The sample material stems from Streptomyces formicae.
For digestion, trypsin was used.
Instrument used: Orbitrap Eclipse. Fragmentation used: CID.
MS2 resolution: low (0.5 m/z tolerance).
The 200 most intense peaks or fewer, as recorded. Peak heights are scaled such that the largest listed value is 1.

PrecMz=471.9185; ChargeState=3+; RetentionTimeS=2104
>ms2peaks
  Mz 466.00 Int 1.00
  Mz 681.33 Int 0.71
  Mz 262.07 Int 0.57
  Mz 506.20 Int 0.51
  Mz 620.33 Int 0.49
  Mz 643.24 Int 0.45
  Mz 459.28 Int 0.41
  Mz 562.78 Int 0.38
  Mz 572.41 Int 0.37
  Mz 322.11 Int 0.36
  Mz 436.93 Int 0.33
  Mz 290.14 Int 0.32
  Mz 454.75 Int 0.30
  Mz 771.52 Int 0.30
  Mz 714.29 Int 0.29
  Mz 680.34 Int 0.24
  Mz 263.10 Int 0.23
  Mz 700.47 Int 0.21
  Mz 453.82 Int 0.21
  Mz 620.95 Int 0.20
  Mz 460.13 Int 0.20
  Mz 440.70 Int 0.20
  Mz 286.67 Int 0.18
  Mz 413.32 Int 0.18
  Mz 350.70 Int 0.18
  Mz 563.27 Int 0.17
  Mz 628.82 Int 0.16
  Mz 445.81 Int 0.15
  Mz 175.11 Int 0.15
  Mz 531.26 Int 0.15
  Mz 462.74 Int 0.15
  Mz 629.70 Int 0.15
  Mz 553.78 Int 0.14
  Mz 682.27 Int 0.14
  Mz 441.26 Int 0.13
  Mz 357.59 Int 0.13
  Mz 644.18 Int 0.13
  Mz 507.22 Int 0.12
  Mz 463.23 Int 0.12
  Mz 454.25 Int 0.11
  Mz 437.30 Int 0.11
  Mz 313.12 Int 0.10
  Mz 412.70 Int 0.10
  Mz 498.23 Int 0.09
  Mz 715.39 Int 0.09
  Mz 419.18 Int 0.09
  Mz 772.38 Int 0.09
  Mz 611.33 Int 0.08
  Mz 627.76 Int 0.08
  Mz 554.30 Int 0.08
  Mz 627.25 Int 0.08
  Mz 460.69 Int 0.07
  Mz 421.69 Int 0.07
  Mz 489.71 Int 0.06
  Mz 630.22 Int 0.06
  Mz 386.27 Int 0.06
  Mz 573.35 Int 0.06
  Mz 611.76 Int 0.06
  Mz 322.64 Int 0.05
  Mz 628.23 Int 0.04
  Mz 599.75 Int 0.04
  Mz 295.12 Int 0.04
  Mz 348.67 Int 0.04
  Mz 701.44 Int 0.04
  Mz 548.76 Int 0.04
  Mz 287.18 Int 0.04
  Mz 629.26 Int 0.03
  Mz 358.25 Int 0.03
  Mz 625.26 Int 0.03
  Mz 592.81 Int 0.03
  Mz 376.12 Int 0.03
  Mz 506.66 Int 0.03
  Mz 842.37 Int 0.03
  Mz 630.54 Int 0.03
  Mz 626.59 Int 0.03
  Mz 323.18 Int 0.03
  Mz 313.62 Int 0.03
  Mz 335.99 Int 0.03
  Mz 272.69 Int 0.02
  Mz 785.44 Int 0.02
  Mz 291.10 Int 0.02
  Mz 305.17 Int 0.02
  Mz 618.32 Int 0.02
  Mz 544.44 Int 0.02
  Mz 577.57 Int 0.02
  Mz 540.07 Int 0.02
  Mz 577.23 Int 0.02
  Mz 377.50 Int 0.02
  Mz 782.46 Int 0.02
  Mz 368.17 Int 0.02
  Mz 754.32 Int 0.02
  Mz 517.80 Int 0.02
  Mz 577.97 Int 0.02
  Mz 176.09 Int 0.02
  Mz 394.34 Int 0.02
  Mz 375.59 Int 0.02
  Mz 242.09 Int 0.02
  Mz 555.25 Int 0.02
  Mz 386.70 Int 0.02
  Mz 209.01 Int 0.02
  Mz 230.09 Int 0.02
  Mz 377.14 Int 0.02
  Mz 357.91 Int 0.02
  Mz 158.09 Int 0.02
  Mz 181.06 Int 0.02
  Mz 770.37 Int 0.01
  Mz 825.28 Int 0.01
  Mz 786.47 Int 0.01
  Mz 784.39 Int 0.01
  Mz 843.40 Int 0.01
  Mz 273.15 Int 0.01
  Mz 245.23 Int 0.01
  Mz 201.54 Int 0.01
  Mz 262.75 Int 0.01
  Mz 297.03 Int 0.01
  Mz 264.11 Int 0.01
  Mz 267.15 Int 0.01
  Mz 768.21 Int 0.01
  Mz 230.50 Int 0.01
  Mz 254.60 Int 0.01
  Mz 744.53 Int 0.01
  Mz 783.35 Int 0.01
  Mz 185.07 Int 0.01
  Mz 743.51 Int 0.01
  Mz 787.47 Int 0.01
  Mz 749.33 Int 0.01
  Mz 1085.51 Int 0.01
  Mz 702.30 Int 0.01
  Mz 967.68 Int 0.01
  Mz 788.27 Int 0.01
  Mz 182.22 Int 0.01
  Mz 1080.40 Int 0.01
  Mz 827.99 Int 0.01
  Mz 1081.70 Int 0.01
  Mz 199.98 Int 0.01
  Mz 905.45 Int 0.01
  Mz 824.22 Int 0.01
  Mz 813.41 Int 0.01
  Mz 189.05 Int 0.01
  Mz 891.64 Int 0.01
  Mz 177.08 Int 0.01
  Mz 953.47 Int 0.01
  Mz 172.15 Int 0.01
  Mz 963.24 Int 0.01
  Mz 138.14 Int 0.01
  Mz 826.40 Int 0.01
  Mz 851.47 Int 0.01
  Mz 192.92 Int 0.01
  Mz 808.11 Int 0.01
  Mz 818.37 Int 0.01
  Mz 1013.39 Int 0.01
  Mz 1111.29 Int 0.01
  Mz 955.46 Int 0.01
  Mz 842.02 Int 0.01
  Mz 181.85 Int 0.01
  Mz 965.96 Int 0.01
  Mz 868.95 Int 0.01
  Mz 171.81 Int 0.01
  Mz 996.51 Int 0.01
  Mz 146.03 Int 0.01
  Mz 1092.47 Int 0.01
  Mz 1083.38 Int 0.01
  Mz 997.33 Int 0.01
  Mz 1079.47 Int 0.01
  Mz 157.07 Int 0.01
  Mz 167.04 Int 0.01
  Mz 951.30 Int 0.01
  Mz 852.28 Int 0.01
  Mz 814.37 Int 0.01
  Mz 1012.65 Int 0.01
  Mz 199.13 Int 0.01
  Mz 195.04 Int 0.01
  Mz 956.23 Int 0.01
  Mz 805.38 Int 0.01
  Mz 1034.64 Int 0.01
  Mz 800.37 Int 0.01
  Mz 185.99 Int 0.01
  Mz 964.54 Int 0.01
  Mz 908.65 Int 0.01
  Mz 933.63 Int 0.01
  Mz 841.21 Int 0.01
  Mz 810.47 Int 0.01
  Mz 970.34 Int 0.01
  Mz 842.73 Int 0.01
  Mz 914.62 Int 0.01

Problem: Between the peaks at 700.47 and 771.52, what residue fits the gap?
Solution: The match is alanine (A): gap 71.05, residue mass 71.04.

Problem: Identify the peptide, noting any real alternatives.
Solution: [TMTpro]-PGLQAHSEDR [secure]

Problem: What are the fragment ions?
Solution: y1 = 175.11, b3²⁺ = 286.67, y2 = 290.14, y5-H2O²⁺ or y8-H2O³⁺ = 313.12, y5²⁺ = 322.11, y6-H2O²⁺ = 348.67, b4²⁺ = 350.70, y6²⁺ = 357.59, b5²⁺ = 386.27, y7-H2O²⁺ = 412.70, y3 = 419.18, y7²⁺ = 421.69, b2-H2O = 441.26, b6-H2O²⁺ = 445.81, b6²⁺ = 454.75, b2 = 459.28, prec-H2O³⁺ = 466.00, y4 = 506.20, y9²⁺ = 506.66, a3 = 544.44, b8-H2O²⁺ = 553.78, b8²⁺ = 562.78, b3 = 572.41, b3 M+1 = 573.35, b9-H2O²⁺ = 611.33, b9²⁺ = 620.33, y5-H2O = 625.26, y5 = 643.24, y5 M+1 = 644.18, b4 = 700.47, b4 M+1 = 701.44, y6 = 714.29, y6 M+1 = 715.39, b5 = 771.52, b5 M+1 = 772.38, y7 = 842.37